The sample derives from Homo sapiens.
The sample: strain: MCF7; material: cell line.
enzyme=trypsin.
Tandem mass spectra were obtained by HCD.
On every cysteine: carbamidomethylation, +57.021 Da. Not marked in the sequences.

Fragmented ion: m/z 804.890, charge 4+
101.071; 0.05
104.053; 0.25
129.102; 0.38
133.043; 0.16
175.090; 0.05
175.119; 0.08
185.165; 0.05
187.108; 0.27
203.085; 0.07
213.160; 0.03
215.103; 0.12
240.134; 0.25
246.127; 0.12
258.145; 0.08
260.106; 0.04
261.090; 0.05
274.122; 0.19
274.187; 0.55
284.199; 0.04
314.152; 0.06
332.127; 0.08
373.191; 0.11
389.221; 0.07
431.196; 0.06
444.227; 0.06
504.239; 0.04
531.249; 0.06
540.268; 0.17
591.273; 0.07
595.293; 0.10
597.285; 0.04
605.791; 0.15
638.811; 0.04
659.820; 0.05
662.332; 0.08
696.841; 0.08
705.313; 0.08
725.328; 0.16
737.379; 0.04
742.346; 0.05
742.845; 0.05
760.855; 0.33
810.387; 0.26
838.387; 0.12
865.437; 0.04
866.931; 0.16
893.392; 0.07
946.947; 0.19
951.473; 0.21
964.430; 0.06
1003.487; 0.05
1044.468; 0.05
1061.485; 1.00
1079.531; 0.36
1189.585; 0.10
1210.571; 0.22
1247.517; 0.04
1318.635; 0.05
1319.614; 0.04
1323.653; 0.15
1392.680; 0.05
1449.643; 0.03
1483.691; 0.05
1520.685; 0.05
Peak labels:
* 101.071 = Q immonium
* 104.053 = M immonium
* 133.043 = C(cam) immonium
* 175.090 = AM-CO internal
* 175.119 = y1
* 185.165 = LV-CO internal
* 187.108 = a2
* 203.085 = AM internal
* 213.160 = LV internal
* 215.103 = b2
* 240.134 = EK-H2O internal
* 246.127 = LC-CO internal
* 258.145 = EK internal
* 260.106 = MQ internal
* 261.090 = ME internal
* 274.122 = LC internal
* 274.187 = y2
* 284.199 = LVA internal
* 332.127 = AME internal
* 373.191 = LQM internal
* 431.196 = VAME internal
* 444.227 = CLVA internal
* 504.239 = y4
* 531.249 = y10^2
* 540.268 = b9^2
* 591.273 = y5
* 595.293 = y11^2
* 605.791 = b10^2
* 659.820 = y12^2
* 662.332 = b11^2
* 705.313 = y6
* 725.328 = y13^2
* 742.346 = b12^2
* 742.845 = b12^2 iso1
* 760.855 = y14^2
* 810.387 = y15^2
* 838.387 = b7
* 866.931 = y16^2
* 893.392 = y8
* 946.947 = y17^2
* 951.473 = b8
* 964.430 = y9
* 1003.487 = y18^2
* 1044.468 = y10-NH3
* 1061.485 = y10
* 1079.531 = b9
* 1189.585 = y11
* 1210.571 = b10
* 1318.635 = y12
* 1323.653 = b11
* 1483.691 = b12
* 1520.685 = y14
Candidate sequences:
  DVMQNHLLQMLCLVAMEKPASTNSDDVR as its M+1 isotope: 90%
Modifications: only the fixed ones | Molecular formula: C133H223N39O45S4 | Calculated monoisotopic mass: 3214.5243 Da | Backbone bonds with an ion: 20 of 27 | Source protein: Glucose-6-phosphate 1-dehydrogenase (G6PD, P11413) | Protein positions: 258-285 | Observed mass: 3215.531 Da (M+1 peak) | Order not shown by the fragments: D1-V2, M3-L7, S21-T22